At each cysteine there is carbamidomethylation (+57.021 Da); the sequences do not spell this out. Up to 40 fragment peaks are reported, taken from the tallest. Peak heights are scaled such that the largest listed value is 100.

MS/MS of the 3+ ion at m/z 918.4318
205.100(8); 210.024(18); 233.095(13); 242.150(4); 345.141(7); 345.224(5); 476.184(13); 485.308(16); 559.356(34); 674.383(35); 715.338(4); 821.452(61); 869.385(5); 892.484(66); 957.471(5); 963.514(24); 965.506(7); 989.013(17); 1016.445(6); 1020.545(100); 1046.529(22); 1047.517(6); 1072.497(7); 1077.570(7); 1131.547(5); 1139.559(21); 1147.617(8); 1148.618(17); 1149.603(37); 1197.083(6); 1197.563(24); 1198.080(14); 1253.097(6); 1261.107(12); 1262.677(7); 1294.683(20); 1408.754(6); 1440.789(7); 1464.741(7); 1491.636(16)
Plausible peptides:
1. MTQDWDAGRLDSDLEGAAFDTLAVR | very strong
Chemical formula: C117H181N33O42S
Monoisotopic mass: 2752.2763 Da
Precursor mass error: -1.0 ppm
Matched intensity: 73%
Bonds covered: 15 of 24
Protein: O-succinylhomoserine sulfhydrylase (metZ, P55218)
Neutral mass: 2752.274 Da
Order not shown by the fragments: M1-T2, A7-D11, S12-D13, T21-L22, A23-R25
Fragment matches:
205.100(8) "a2"; 210.024(18) "n/a"; 233.095(13) "b2"; 242.150(4) "n/a"; 345.141(7) "int. TQD"; 345.224(5) "y3"; 476.184(13) "b4"; 485.308(16) "n/a"; 559.356(34) "y5"; 674.383(35) "y6"; 715.338(4) "n/a"; 821.452(61) "y7"; 869.385(5) "n/a"; 892.484(66) "y8"; 957.471(5) "n/a"; 963.514(24) "y9"; 965.506(7) "n/a"; 989.013(17) "y19(2+)"; 1016.445(6) "n/a"; 1020.545(100) "y10"; 1046.529(22) "y20(2+)"; 1047.517(6) "n/a"; 1072.497(7) "n/a"; 1077.570(7) "n/a"; 1131.547(5) "n/a"; 1139.559(21) "y21(2+)"; 1147.617(8) "n/a"; 1148.618(17) "n/a"; 1149.603(37) "y11"; 1197.083(6) "y22(2+)"; 1197.563(24) "n/a"; 1198.080(14) "n/a"; 1253.097(6) "n/a"; 1261.107(12) "y23(2+)"; 1262.677(7) "y12"; 1294.683(20) "n/a"; 1408.754(6) "n/a"; 1440.789(7) "n/a"; 1464.741(7) "y14"; 1491.636(16) "b13"

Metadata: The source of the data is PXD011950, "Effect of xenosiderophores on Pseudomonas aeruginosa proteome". Organism(s): Pseudomonas aeruginosa PAO1. Conditions of this sample: strain: PAO1; material: cell lysate; medium: iron-starvation medium. Digestion was done with trypsin. The instrument used was Q Exactive.